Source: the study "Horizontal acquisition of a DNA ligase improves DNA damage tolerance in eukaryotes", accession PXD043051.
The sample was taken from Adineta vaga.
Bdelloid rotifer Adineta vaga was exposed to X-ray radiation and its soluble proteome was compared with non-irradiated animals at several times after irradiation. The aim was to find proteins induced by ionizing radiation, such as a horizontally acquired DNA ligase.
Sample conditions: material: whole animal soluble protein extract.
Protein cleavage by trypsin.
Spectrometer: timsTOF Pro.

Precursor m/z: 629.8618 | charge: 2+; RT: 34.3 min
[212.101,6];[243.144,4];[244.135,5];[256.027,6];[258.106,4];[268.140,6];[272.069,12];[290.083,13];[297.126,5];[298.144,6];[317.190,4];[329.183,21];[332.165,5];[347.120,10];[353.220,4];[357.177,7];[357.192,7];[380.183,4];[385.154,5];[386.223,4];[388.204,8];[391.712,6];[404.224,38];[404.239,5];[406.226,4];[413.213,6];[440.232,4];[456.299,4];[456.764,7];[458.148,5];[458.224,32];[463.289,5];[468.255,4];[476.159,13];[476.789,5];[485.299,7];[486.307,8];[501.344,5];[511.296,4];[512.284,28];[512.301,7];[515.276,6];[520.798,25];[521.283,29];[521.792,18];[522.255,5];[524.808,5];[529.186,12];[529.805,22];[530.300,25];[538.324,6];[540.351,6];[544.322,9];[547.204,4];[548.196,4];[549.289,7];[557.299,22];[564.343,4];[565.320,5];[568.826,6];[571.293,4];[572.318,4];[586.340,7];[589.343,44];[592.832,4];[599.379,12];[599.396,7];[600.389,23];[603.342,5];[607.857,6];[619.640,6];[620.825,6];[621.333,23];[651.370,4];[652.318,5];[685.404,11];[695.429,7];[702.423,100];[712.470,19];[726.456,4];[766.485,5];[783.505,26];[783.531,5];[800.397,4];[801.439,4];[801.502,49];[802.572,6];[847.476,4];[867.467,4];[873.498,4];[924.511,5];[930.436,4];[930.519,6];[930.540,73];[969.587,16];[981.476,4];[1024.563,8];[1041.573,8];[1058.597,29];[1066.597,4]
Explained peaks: y3 (317.190), b3 (329.183), internal QEV (357.177), y4 (404.224), y8-H2O++ (456.764), b4 (458.224), y9-H2O++ (520.798), y9-NH3++ (521.283), y9++ (529.805), b5 (557.299), y5-NH3 (572.318), y10++ (586.340), y5 (589.343), y6-NH3 (685.404), y6 (702.423), y7 (801.502), b8-H2O (924.511), y8 (930.540), y9-NH3 (1041.573), y9 (1058.597), b10-H2O (1066.597)
Candidates:
1. SLQEVLK(cam)SAAR (confidence 90%)
PTMs: carbamidomethylation on K7 | Molecular formula: C53H95N17O18 | Precursor mass error: +3.9 ppm | Bond coverage: 8 of 10 | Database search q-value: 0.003 | Measured neutral mass: 1257.709 Da | Residues the ladder does not order: A9-R11